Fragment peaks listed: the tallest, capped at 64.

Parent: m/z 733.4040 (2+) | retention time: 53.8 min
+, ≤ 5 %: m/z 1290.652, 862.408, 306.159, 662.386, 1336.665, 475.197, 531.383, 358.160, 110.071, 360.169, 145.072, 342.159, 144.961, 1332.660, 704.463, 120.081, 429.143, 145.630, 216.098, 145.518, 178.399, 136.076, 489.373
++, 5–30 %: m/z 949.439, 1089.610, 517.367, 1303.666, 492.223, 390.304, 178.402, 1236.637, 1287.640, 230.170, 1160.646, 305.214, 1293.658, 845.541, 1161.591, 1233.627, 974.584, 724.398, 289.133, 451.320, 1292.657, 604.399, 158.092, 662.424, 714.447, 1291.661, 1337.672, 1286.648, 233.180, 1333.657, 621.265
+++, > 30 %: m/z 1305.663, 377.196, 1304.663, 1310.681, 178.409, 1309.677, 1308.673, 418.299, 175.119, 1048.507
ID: [TMTpro]-LVSQIEDAMR, secure, 99%
Modifications: a TMTpro tag on the N-terminus
Error: +0.2 ppm
Explained intensity: 39%
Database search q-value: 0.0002
From protein: Mediator of RNA polymerase II transcription subunit 15 (MED15, Q96RN5)
Residues: 19-28
Organism: Homo sapiens
Neutral mass: 1464.793 Da
Stretches of unproven order: Q4-I5
Fragment matches: 175.119: y1 +R; 306.159: y2 +M; 377.196: y3 +A; 492.223: y4 +D; 621.265: y5 +E; 862.408: y7 +QI; 949.439: y8 +S; 1048.507: y9 +V; 418.299: b1 +[TMTpro]-L; 517.367: b2 +V; 604.399: b3 +S; 845.541: b5 +QI; 974.584: b6 +E; 1089.610: b7 +D; 1160.646: b8 +A; 158.092: y1-NH3; 289.133: y2-NH3; 360.169: y3-NH3; 475.197: y4-NH3; 714.447: b4-H2O; 390.304: a1; 489.373: a2; 724.398: precursor-H2O²⁺; 358.160: internal IED; 305.214: tag ion

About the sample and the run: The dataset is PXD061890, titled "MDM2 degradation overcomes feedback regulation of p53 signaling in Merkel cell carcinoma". The sample analysed here came from Homo sapiens. Protease for the digest: trypsin. Note that the data were acquired on Orbitrap Fusion Lumos with HCD fragmentation.